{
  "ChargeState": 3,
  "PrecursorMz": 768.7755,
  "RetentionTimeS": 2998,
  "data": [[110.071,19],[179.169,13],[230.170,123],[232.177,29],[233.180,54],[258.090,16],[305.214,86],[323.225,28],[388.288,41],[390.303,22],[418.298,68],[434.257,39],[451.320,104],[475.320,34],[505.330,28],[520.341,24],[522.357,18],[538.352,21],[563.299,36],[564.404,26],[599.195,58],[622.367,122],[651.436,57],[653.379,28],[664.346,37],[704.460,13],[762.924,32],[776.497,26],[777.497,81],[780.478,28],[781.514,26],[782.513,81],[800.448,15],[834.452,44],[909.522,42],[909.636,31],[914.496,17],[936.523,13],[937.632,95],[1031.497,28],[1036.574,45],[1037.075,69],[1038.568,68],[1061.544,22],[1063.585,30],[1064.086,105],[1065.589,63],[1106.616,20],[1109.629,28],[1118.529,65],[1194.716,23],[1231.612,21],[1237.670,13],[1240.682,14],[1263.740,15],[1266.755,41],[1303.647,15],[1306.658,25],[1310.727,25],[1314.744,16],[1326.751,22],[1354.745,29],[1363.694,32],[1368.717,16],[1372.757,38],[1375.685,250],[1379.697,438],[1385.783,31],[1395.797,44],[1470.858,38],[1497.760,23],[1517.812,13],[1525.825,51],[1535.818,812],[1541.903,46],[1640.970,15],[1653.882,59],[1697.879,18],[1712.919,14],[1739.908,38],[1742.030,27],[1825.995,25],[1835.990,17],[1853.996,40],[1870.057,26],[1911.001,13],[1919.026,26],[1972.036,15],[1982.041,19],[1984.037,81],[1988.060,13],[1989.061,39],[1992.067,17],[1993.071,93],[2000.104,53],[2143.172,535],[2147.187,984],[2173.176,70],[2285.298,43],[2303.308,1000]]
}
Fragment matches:
ion	m/z
y1 +K(tmtpro)	451.32
y2 +L	564.40
y3 +S	651.44
y4 +E	780.48
y5 +E	909.52
y6 +E	1038.57
y7 +K(tmtpro)	1470.86
y8 +A	1541.90
y9 +V	1640.97
y10 +T	1742.03
b1 +(tmtpro)-E	434.26
b2 +E	563.30
b3 +T	664.35
b5 +VA	834.45
b6 +K(tmtpro)	1266.76
b7 +E	1395.80
b8 2+ +E	762.92
b9 +E	1653.88
b11 +SL	1854.00
b11-H2O	1835.99
a11	1826.00
intact tag	305.21
Proposed peptide: (tmtpro)-EETVAK(tmtpro)EEESLK(tmtpro) (0.90)
Mods: a TMTpro tag on the N-terminus, a TMTpro tag on K6 and a TMTpro tag on K12
Chemical formula: C82[13C]21H173N17[15N]6O34
Calculated monoisotopic mass: 2303.3042 Da
Error: +0.2 ppm
Intensity explained: 13%
Source protein: Microtubule-associated protein 2 (Map2, P15146)
Taxon: Rattus norvegicus
Peptide ends: one end was not made by the enzyme
Stretches of unproven order: none

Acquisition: Source organism: Rattus norvegicus. Recorded for this sample: material: hippocampus; time: young adult (8 weeks old at start); tmt mix: ethanol gavage and water gavage rats; fraction: 15. Digested with trypsin. MS used: Q Exactive HF.